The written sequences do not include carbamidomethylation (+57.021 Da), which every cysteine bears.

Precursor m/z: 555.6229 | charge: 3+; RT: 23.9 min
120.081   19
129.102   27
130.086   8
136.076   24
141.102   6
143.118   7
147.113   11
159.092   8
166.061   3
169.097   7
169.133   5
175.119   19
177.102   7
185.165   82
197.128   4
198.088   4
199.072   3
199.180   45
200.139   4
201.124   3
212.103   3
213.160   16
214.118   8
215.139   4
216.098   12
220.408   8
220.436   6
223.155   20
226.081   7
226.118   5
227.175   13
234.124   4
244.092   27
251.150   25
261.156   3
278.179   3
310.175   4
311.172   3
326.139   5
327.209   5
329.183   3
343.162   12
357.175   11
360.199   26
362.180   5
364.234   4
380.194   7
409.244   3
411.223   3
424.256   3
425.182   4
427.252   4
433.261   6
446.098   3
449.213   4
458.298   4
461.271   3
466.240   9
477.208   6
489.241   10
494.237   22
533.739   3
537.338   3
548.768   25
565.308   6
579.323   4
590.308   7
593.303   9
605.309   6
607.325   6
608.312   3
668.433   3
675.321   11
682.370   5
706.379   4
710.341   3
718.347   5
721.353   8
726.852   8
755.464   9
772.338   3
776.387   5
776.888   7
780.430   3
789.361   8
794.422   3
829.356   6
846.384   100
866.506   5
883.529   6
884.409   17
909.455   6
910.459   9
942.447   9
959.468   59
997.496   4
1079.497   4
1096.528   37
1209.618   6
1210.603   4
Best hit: IVNELHIGNWEGQR, probability 0.99
Modifications: none
Mass error: +2.3 ppm
Share of listed intensity explained: 58%
Cleavages seen: 11 of 13
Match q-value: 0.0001
Protein: SCF-associated factor 1 (SAF1, P38352)
Residues: 588-601
Taxon: Saccharomyces cerevisiae
Observed mass: 1663.847 Da
Order not shown by the fragments: N3-E4, G12-Q13
Peak annotations:
846.38	y7
185.17	a2
959.47	y8
1096.53	y9
244.09	int NE
360.20	y3
251.15	int LH
548.77	y9++
494.24	int NELH
223.16	int LH-CO
175.12	y1
213.16	b2
216.10	int NE-CO
343.16	int VNE
675.32	y5
357.18	int NEL
489.24	y4
942.45	y8-NH3
726.85	y12++
159.09	imm(W)
789.36	y6
214.12	int VN
226.08	int NE-H2O
776.89	y13++ iso1
380.19	int ELH
605.31	y10++
829.36	y7-NH3
1209.62	y10
776.39	y13++
362.18	int ELH-H2O
310.18	b3-NH3
364.23	int LHI
1079.50	y9-NH3
772.34	y6-NH3

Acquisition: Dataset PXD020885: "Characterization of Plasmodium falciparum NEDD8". Sample species: Saccharomyces cerevisiae. The sample: strain: BY4741; material: anti-HA immunoprecipitate of cell lysate; genotype: rub1 deletion expressing HA-tagged yeast Rub1; treatment: anti-HA immunoprecipitation; medium: YPD; extract: in-gel tryptic digest. The protease used was trypsin. Spectra from Q Exactive HF, fragmentation method HCD.